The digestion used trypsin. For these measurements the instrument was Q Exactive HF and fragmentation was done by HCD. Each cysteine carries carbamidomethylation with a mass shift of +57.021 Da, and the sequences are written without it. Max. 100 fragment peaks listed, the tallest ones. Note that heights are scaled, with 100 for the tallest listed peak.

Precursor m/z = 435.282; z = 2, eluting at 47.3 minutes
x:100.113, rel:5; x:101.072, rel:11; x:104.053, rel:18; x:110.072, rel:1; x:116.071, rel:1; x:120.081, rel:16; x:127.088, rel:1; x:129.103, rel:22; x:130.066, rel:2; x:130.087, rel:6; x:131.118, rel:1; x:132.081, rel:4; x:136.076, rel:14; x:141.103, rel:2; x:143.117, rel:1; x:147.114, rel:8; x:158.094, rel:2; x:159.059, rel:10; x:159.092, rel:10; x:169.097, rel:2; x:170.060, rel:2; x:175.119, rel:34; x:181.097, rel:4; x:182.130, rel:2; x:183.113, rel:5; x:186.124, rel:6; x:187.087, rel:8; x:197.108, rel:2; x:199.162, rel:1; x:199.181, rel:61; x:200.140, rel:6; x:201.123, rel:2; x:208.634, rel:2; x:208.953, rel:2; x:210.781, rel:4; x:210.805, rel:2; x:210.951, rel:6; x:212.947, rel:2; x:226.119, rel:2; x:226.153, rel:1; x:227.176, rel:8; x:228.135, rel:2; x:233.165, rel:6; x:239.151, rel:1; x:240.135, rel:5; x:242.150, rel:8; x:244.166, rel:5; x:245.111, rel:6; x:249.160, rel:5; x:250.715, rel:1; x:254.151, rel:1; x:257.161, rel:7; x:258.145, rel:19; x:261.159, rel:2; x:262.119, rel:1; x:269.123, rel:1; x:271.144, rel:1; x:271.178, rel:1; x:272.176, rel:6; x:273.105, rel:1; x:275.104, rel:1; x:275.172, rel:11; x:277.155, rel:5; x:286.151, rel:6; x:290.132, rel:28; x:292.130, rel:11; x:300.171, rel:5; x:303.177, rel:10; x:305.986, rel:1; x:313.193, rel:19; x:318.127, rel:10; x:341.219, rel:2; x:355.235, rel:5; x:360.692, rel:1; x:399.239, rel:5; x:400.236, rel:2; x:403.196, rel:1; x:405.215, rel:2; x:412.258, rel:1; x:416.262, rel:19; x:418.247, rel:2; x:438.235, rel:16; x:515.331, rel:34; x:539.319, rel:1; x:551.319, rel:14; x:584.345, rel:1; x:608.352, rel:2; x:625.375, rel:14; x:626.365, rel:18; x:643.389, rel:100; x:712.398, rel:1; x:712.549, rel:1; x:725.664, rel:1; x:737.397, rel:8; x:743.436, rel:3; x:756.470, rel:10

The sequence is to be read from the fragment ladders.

Taking the precursor at m/z 435.282 with its charge of 2+, we get a neutral mass of 868.549 Da.

Start at 19.018 (water plus a proton) and follow the y series from the C-terminus:
y1 175.119: +156.101 = R
y2 303.177: +128.058 = Q
y3 416.262: +113.085 = L/I
y4 515.331: +99.069 = V
y5 643.389: +128.058 = Q
y6 756.470: +113.081 = L/I
From the end of the y ladder to the whole peptide (MH+): 113.09 = L/I

The b ladder begins at 1.007 (a proton) and is read from the N-terminus:
b2 227.176: +226.169 = maybe L/I + L/I
b3 355.235: +128.059 = Q

The peptide that matches is LIQVLQR, with a calculated mass of 868.549 Da. The ladders do not distinguish L from I.

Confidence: confident
What each peak is: y1 175.119, y2 303.177, y3 416.262, y4 515.331, y5 643.389, y6 756.470, b2 227.176, b3 355.235, y1-17 158.094, y2-17 286.151, y3-17 399.239, y5-17 626.365, a2 199.181, internal QV-28 200.140, internal QV 228.135, internal IQ 242.150, internal IQV 341.219, Q immonium 101.072